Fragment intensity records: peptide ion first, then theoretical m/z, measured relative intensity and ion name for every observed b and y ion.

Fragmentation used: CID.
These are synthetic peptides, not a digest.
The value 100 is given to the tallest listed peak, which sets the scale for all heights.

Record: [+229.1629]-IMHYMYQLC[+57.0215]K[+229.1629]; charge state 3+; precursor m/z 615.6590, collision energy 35
(268.6568, 2) y2^2
(306.1805, 8) b3^2
(325.1989, 2) y3^2
(343.2543, 3) b1
(376.2757, 22) y1
(387.7121, 42) b4^2
(389.2281, 4) y4^2
(453.2324, 27) b5^2
(470.7598, 8) y5^2
(474.2948, 10) b2
(534.7640, 37) b6^2
(536.3064, 71) y2
(598.7933, 100) b7^2
(649.3904, 53) y3
(655.3354, 42) b8^2
(735.3507, 9) b9^2
(751.8615, 2) y9^2
(774.4170, 10) b4
(777.4490, 20) y4
(905.4575, 16) b5
(940.5123, 14) y5
(1068.5208, 6) b6
(1071.5529, 3) y6
(1196.5793, 2) b7

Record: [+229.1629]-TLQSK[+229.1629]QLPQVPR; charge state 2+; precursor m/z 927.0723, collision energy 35
(272.1717, 6) y2
(331.2179, 8) b1
(371.2401, 4) y3
(444.3019, 10) b2
(499.2987, 6) y4
(572.3605, 37) b3
(596.3515, 100) y5
(629.4002, 30) b7^2
(641.3956, 10) y9^2
(659.3926, 8) b4
(677.9266, 4) b8^2
(705.4249, 7) y10^2
(709.4355, 21) y6
(741.9559, 74) b9^2
(761.9670, 29) y11^2
(791.4901, 59) b10^2
(837.4941, 23) y7
(840.0164, 17) b11^2
(1016.6505, 15) b5
(1144.7090, 47) b6
(1194.7520, 11) y8
(1257.7931, 74) b7
(1281.7841, 28) y9
(1354.8458, 3) b8
(1409.8427, 12) y10
(1482.9044, 13) b9
(1522.9266, 15) y11
(1581.9729, 23) b10
(1679.0256, 8) b11

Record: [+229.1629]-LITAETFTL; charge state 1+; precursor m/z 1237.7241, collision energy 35
(343.2543, 2) b1
(456.3383, 34) b2
(557.3860, 40) b3
(610.3083, 15) y5
(628.4232, 42) b4
(757.4657, 100) b5
(858.5134, 81) b6
(1005.5818, 40) b7
(1106.6295, 31) b8

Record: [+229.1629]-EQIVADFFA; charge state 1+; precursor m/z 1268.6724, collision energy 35
(359.2128, 4) b1
(487.2714, 29) b2
(600.3555, 37) b3
(699.4238, 41) b4
(770.4610, 23) b5
(885.4879, 100) b6
(1032.5563, 31) b7
(1179.6248, 7) b8

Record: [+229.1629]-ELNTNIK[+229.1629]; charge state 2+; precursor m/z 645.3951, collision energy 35
(359.2128, 100) b1
(376.2757, 90) y1
(466.2923, 1) y6^2
(472.2969, 54) b2
(489.3598, 44) y2
(586.3398, 61) b3
(603.4027, 47) y3
(687.3875, 25) b4
(704.4504, 75) y4
(801.4304, 80) b5
(818.4933, 81) y5
(914.5145, 64) b6
(931.5774, 91) y6

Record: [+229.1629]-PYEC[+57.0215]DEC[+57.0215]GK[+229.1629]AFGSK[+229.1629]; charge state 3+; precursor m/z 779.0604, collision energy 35
(376.2757, 9) y1
(463.3078, 6) y2
(490.2863, 7) b2
(520.3292, 26) y3
(548.3500, 12) y6^2
(576.8607, 12) y7^2
(619.3289, 25) b3
(656.8760, 29) y8^2
(667.3976, 28) y4
(721.3973, 100) y9^2
(738.4348, 32) y5
(799.3732, 22) b9^2
(834.8917, 34) b10^2
(858.9261, 25) y11^2
(894.3865, 88) b5
(908.4260, 18) b11^2
(923.4474, 10) y12^2
(936.9367, 13) b12^2
(980.4527, 10) b13^2
(1004.9791, 22) y13^2
(1023.4291, 18) b6
(1095.6926, 3) y6
(1152.7141, 1) y7
(1183.4597, 6) b7
(1240.4812, 4) b8
(1312.7448, 3) y8
(1441.7874, 4) y9

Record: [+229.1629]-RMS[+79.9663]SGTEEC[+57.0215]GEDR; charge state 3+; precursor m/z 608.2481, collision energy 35
(175.1190, 1) y1
(290.1459, 9) y2
(414.6855, 1) b5^2
(476.2100, 2) y4
(517.3118, 2) b2
(526.7011, 1) y9^2
(529.7306, 4) b7^2
(570.2171, 100) y10^2
(594.2519, 2) b8^2
(636.2406, 3) y5
(674.2672, 1) b9^2
(765.2832, 3) y6
(767.2993, 6) b11^2
(824.8127, 7) b12^2
(894.3258, 2) y7

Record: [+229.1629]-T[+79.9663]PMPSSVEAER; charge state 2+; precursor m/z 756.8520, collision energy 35
(375.1987, 3) y3
(411.1842, 32) b1
(504.2412, 1) y4
(603.3097, 1) y5
(639.2775, 9) b3
(690.3417, 2) y6
(874.4265, 16) y8
(1005.4670, 1) y9
(1102.5198, 100) y10
(1138.5052, 3) b8
(1338.5850, 3) b10

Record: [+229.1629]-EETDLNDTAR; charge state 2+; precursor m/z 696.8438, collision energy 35
(246.1561, 2) y2
(347.2037, 68) y3
(359.2128, 19) b1
(462.2307, 4) y4
(488.2554, 27) b2
(576.2736, 5) y5
(589.3031, 14) b3
(689.3577, 89) y6
(704.3300, 100) b4
(804.3846, 8) y7
(817.4141, 20) b5
(905.4323, 22) y8
(931.4570, 16) b6
(1034.4749, 15) y9
(1046.4840, 94) b7
(1147.5316, 7) b8
(1218.5687, 12) b9

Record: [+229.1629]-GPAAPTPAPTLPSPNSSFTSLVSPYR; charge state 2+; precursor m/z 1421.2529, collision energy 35
(435.2350, 2) y3
(455.2816, 17) b3
(522.2671, 17) y4
(526.3187, 41) b4
(621.3355, 5) y5
(623.3714, 8) b5
(724.4191, 21) b6
(734.4196, 3) y6
(819.9097, 2) y15^2
(821.4719, 12) b7
(892.5090, 41) b8
(922.4993, 8) y8
(975.5020, 7) y18^2
(989.5618, 5) b9
(1069.5676, 3) y9
(1090.6094, 22) b10
(1110.0708, 3) y21^2
(1156.5997, 10) y10
(1158.5972, 2) y22^2
(1194.1157, 2) y23^2
(1203.6935, 33) b11
(1229.6343, 1) y24^2
(1243.6317, 8) y11
(1278.1606, 12) y25^2
(1357.6747, 25) y12
(1387.7783, 7) b13
(1454.7274, 17) y13
(1541.7594, 1) y14
(1598.8740, 3) b15
(1638.8123, 100) y15
(1685.9060, 8) b16
(1751.8962, 15) y16
(1772.9380, 2) b17
(1949.9967, 82) y18

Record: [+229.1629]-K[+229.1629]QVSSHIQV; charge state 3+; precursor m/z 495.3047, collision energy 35
(246.1448, 7) y2
(359.2289, 4) y3
(407.7812, 4) b3^2
(451.2972, 7) b4^2
(563.3427, 73) b6^2
(619.8847, 100) b7^2
(683.9140, 4) b8^2